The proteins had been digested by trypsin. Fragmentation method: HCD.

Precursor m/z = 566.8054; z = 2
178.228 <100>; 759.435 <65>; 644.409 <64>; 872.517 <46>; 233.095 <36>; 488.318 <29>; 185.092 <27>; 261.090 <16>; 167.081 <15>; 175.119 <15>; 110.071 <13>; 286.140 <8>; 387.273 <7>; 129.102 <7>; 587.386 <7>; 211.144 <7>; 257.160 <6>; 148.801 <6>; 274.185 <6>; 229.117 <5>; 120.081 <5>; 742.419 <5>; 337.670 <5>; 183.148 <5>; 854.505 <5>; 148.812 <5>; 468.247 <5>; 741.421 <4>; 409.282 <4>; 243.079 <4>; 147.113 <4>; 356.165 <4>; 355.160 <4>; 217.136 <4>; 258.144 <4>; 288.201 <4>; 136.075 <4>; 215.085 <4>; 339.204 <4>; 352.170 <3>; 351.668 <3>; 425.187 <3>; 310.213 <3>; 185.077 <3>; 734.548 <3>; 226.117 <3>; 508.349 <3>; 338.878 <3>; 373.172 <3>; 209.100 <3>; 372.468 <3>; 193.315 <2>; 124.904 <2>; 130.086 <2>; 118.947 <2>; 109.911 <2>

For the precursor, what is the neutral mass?
The value is 1131.596 Da, the product of (m/z − 1.00728) and 2.

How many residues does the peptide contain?
10 amino acid residues.

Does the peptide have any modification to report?
No, nothing to report.

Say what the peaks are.
175.119 = y1 +R, 274.185 = y2 +V, 387.273 = y3 +I, 488.318 = y4 +T, 587.386 = y5 +V, 644.409 = y6 +G, 759.435 = y7 +D, 872.517 = y8 +L, 261.090 = b2 +EM, 257.160 = y2-17, 741.421 = y7-18, 854.505 = y8-18, 243.079 = b2-18, 356.165 = b3-18, 233.095 = a2, 229.117 = int. LD, 258.144 = int. GVT, 286.140 = int. LDG, 373.172 = int. DGVT

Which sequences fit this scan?
* EMLDGVTIVR (prob. 99%)

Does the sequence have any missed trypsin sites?
Missed sites: 0.